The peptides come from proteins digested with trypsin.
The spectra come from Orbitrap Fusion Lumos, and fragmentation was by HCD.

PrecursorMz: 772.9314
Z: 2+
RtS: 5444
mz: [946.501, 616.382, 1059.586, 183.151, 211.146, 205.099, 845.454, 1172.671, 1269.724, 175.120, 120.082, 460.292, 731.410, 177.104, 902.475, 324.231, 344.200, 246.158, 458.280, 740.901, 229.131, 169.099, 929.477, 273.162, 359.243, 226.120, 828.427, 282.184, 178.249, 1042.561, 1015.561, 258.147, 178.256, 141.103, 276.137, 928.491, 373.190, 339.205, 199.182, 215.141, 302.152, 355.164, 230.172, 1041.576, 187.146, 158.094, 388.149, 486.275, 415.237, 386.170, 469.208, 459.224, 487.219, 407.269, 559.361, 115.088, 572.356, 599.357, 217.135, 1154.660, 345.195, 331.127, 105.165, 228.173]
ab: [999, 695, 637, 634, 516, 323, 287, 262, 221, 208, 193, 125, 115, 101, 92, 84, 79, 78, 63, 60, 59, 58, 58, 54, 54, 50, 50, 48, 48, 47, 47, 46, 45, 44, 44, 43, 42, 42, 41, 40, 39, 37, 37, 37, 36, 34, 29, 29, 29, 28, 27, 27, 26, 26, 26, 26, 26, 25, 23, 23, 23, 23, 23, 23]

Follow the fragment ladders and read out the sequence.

Precursor (2+) at m/z 772.9314: neutral mass 1543.848 Da.

y ladder, starting at 19.018 for water plus a proton, read from the C-terminus:
y1 175.120: +156.102 = R
y2 246.158: +71.038 = A
y3 359.243: +113.085 = L/I
y4 460.292: +101.049 = T
y5 559.361: +99.069 = V
y6 616.382: +57.021 = G
y7 731.410: +115.028 = D
y8 845.454: +114.044 = N
y9 946.501: +101.047 = T
y10 1059.586: +113.085 = L/I
y11 1172.671: +113.085 = L/I
y12 1269.724: +97.053 = P
From the end of the y ladder to the whole peptide (MH+): 275.13 = a gap that could be F + Q

b fragments, read from the N-terminus, starting with one proton (1.007):
b2 205.099: +204.092 = a gap that could be F + G
b3 276.137: +71.038 = A
b4 373.190: +97.053 = P
b5 486.275: +113.085 = L/I
b6 599.357: +113.082 = L/I
b(n) 929.477: +330.120 = a stretch that the mass alone does not identify

These singly charged ions give only part of the sequence: <204.092>APLLTNDGVTLAR. Leu and Ile weigh the same, so both are written L.

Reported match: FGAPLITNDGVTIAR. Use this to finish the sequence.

204.092 Da is FG, whose residues add up to 204.090.
Total: 1543.836 Da calculated, 1543.848 Da from the precursor.

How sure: confident
Annotated peaks: 120.08 -> Imm-F; 141.10 -> internal AP-CO; 158.09 -> y1-NH3; 169.10 -> internal AP; 175.12 -> y1; 177.10 -> a2; 183.15 -> internal PL-CO; 187.15 -> internal IT-CO; 205.10 -> b2; 211.15 -> internal PL; 215.14 -> internal IT; 226.12 -> internal GAP; 229.13 -> y2-NH3; 246.16 -> y2; 258.15 -> internal GVT; 276.14 -> b3; 282.18 -> internal APL; 324.23 -> internal PLI; 331.13 -> internal TND; 339.21 -> internal GAPL; 345.20 -> a4; 359.24 -> y3; 373.19 -> b4; 386.17 -> internal NDGV; 388.15 -> internal TNDG; 458.28 -> a5; 460.29 -> y4; 486.28 -> b5; 559.36 -> y5; 599.36 -> b6; 616.38 -> y6; 731.41 -> y7; 828.43 -> y8-NH3; 845.45 -> y8; 928.49 -> y9-H2O; 929.48 -> b9; 946.50 -> y9; 1041.58 -> y10-H2O; 1042.56 -> y10-NH3; 1059.59 -> y10; 1154.66 -> y11-H2O; 1172.67 -> y11; 1269.72 -> y12